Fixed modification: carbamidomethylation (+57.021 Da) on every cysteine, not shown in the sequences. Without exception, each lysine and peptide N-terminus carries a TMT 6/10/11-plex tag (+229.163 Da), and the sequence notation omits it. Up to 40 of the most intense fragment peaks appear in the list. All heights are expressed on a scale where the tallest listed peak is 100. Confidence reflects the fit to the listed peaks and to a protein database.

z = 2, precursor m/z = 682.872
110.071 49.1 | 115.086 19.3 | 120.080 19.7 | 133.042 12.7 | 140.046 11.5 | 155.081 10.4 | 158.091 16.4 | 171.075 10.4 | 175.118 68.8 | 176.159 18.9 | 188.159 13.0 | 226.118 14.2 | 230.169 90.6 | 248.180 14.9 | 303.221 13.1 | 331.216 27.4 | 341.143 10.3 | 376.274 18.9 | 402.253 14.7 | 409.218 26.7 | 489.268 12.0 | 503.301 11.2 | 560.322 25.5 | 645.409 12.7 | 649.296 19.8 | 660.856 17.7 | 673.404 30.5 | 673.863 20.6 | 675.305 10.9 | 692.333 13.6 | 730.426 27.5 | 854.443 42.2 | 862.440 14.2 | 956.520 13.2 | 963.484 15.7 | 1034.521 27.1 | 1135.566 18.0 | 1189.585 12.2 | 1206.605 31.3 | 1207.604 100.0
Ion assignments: 120.080 [Imm-F] | 155.081 [internal GP] | 158.091 [y1-17] | 175.118 [y1] | 230.169 [cleaved tag] | 303.221 [a1] | 331.216 [b1] | 402.253 [b2] | 409.218 [y3] | 503.301 [b3] | 560.322 [b4] | 645.409 [a5] | 673.404 [b5] | 673.863 [p-18(2+)] | 675.305 [y6-17] | 692.333 [y6] | 730.426 [b6] | 862.440 [y8] | 956.520 [b8] | 963.484 [y9] | 1034.521 [y10]
Candidate sequences:
#1 TATGIGPESFR	high
Modified residues: only the fixed ones | Formula: C57[13C]4H98N15[15N]O19 | Monoisotopic mass: 1363.7299 Da | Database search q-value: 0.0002 | Source protein: alpha-1,2-Mannosidase (NEMVEDRAFT_v1g112545, A7SBV5) | Organism: Nematostella vectensis

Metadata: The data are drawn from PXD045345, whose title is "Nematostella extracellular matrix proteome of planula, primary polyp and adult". organism=Nematostella vectensis. Sample details: material: decellularized mesoglea (extracellular matrix). Proteins were subjected to digestion with trypsin. Spectra from Q Exactive.